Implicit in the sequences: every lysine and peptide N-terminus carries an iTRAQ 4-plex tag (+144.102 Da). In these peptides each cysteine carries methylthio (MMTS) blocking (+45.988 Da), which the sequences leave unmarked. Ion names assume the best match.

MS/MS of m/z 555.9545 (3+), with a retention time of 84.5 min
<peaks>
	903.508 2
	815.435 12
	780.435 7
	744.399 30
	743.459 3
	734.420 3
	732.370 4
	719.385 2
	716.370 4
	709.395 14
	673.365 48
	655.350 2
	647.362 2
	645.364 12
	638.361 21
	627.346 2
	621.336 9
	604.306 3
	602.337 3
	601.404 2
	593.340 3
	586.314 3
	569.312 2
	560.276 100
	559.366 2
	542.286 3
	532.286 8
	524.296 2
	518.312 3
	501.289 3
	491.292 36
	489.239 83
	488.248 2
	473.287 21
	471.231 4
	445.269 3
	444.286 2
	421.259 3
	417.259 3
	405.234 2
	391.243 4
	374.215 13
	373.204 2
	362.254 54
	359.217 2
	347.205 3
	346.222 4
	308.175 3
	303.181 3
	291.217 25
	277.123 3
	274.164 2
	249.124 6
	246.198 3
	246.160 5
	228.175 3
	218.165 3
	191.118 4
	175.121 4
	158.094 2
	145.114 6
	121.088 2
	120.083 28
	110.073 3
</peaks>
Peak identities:
ion	m/z
y1 +R	175.12
y2 +A	246.16
y3 +T	347.21
y5 +QE	604.31
y6 +Q	732.37
b1 +Y	308.18
b2 +L	421.26
b4 +AE	621.34
b5 +L	734.42
y1-NH3	158.09
Proposed peptide: YLAELAEQQETAR - 0.90
Modifications: only the fixed ones; Molecular formula: C69[13C]3H116N19[15N]O25; Monoisotopic mass: 1664.8491 Da; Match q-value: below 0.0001; Taxon: Acidithiobacillus ferrooxidans; Residues whose order the peaks leave open: A3-E4, A6-E7, Q9-E10

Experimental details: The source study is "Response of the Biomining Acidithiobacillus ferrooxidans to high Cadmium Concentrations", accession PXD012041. Sample: Acidithiobacillus ferrooxidans ATCC 53993. The study asks how the biomining acidophile Acidithiobacillus ferrooxidans ATCC 53993 copes with high cadmium concentrations. Cells grown without cadmium, cells adapted to 100 mM CdSO4 and cells given a 60 min shock in 75 mM CdSO4 were compared by iTRAQ 4-plex quantitative proteomics. The three labelled samples were pooled into one mix, which was injected three times as technical replicates. Conditions of this sample: strain: ATCC 53993; material: cells; itraq mix: control (114), adapted to 100 mM CdSO4 (115), 60 min shock in 75 mM CdSO4 (116). Enzymatic digestion was performed using trypsin. The mass spectrometer was TripleTOF 5600.